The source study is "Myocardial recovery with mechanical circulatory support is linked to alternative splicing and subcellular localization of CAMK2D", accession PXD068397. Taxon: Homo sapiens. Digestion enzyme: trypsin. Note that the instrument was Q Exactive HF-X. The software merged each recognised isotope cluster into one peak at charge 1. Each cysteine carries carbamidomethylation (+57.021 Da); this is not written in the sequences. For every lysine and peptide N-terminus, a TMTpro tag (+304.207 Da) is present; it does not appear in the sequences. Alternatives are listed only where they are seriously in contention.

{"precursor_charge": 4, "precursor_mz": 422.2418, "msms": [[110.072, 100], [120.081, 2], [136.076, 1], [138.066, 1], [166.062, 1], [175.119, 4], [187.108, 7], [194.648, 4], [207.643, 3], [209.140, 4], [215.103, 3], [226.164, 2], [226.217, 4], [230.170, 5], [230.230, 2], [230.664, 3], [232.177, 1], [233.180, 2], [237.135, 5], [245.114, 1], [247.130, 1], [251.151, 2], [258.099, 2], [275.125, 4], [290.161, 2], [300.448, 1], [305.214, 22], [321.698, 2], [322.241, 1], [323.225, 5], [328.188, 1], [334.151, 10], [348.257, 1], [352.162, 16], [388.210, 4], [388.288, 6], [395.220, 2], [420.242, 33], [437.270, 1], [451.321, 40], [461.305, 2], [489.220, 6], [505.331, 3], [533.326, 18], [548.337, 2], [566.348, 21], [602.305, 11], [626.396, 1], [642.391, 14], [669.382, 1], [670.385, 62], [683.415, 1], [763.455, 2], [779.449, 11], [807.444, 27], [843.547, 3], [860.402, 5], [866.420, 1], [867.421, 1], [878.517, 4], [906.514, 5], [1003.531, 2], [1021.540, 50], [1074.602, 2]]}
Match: DLHHVDVDK (99%)
Modified residues: only the fixed ones
Calculated mass: 1684.9394 Da
Precursor mass error: -0.8 ppm
Cleavages seen: 8 of 8
Taxon: Homo sapiens
Precursor neutral mass: 1684.938 Da
Residues the ladder does not order: none
Peak assignments:
imm H: 110.072
VD-CO internal: 187.108
HV-CO internal: 209.140
VD internal: 215.103
y_1^2: 226.164
HV internal: 237.135
HH-CO internal: 247.130
LH internal: 251.151
HH internal: 275.125
tag ion: 305.214
HVD internal: 352.162
LHH internal: 388.210
b_4-H2O^2: 395.220
b_1: 420.242
y_1: 451.321
HHVD internal: 489.220
a_2: 505.331
b_2: 533.326
y_2-H2O: 548.337
y_2: 566.348
a_3: 642.391
b_3: 670.385
a_4: 779.449
b_4: 807.444
a_5: 878.517
b_5: 906.514
b_6-H2O: 1003.531
b_6: 1021.540